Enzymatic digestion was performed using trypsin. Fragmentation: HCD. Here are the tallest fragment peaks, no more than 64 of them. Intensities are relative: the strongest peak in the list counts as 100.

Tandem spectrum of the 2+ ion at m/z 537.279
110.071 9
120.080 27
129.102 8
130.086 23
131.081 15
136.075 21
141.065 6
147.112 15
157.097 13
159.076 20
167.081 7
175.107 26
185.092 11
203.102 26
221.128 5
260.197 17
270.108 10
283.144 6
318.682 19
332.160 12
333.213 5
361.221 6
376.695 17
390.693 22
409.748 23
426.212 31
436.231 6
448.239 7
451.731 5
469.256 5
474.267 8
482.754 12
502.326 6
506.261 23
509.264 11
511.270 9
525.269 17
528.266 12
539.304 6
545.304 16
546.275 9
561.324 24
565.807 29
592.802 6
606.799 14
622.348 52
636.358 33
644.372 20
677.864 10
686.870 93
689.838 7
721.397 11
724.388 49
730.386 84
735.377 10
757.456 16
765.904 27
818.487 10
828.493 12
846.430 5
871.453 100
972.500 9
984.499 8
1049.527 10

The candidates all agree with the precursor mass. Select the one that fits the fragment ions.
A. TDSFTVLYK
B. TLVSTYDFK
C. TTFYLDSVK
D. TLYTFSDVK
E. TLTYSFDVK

C, namely TTFYLDSVK. b and y ions matched to peaks: 2 for A, 2 for B, 9 for C, 3 for D and 2 for E.

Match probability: 99%
Assigned peaks: 147.112 y(1) | 333.213 y(3) | 448.239 y(4) | 561.324 y(5) | 724.388 y(6) | 871.453 y(7) | 436.231 y(7)(2+) | 972.500 y(8) | 203.102 b(2) | 129.102 y(1)-18 | 130.086 y(1)-17 | 185.092 b(2)-18 | 332.160 b(3)-18 | 175.107 a(2) | 525.269 int. TFYL | 120.080 imm(F) | 136.075 imm(Y)